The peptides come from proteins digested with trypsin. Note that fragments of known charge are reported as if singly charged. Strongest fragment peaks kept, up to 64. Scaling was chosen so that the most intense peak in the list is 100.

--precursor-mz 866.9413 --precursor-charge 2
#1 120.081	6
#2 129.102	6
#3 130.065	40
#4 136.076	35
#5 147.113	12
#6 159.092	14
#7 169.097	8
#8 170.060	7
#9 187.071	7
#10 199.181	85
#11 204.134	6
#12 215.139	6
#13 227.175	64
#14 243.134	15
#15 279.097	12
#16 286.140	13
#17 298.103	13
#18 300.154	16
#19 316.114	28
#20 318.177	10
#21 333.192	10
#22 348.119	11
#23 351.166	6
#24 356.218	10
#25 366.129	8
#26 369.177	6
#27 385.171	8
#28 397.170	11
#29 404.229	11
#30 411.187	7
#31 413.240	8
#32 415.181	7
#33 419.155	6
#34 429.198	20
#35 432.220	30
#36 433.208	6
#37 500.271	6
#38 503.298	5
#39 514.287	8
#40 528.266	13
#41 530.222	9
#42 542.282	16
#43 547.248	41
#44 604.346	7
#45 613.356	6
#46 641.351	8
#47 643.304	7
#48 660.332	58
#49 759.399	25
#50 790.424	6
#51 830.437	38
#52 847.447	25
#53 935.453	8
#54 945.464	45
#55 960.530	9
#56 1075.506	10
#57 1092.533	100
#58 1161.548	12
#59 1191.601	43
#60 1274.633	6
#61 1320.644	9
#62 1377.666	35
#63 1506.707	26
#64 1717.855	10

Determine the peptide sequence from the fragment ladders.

Precursor m/z 866.9413 at 2+ works out to 1731.868 Da neutral mass.

y ladder, starting at 19.018 for water plus a proton, read from the C-terminus:
y1 147.113: +128.095 = K
y2 204.134: +57.021 = G
y3 318.177: +114.043 = N
y4 432.220: +114.043 = N
y5 547.248: +115.028 = D
y6 660.332: +113.084 = L/I
y7 759.399: +99.067 = V
y8 830.437: +71.038 = A
y9 945.464: +115.027 = D
y10 1092.533: +147.069 = F
y11 1191.601: +99.068 = V
y12 1320.644: +129.043 = E
y13 1377.666: +57.022 = G
y14 1506.707: +129.041 = E
Step from the last y ion to MH+: 226.17 = a gap consistent with L/I + L/I

From a start of one proton (1.007), the b ions read from the N-terminal end:
b2 227.175: +226.168 = a gap consistent with L/I + L/I
b3 356.218: +129.043 = E
b4 413.240: +57.022 = G
b5 542.282: +129.042 = E
b6 641.351: +99.069 = V

Reading, N- to C-terminus: [226.168]EGEVFDAVLDNNGK (unresolved stretches are given as masses). Leu and Ile weigh the same, so both are written L.

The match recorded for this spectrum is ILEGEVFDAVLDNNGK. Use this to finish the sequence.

The gap of 226.168 is IL, calculated 226.168.
The whole peptide comes to 1731.868 Da, against 1731.868 measured.

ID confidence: near certain, 99%
What each peak is: {"1092.533": "y10", "199.181": "a2", "227.175": "b2", "660.332": "y6", "945.464": "y9", "1191.601": "y11", "547.248": "y5", "830.437": "y8", "1377.666": "y13", "432.220": "y4", "316.114": "internal EGE", "1506.707": "y14", "759.399": "y7", "429.198": "internal LEGE", "542.282": "b5", "300.154": "internal LEG", "243.134": "internal LE", "298.103": "internal EGE-18", "286.140": "internal GEV", "147.113": "y1", "356.218": "b3", "1075.506": "y10-17", "318.177": "y3", "530.222": "y5-17", "1320.644": "y12", "514.287": "a5", "413.240": "b4", "641.351": "b6", "643.304": "y6-17", "187.071": "internal EG", "415.181": "internal EGEV", "433.208": "internal GEVF", "129.102": "y1-18", "204.134": "y2", "215.139": "internal LE-28", "120.081": "imm(F)", "613.356": "a6"}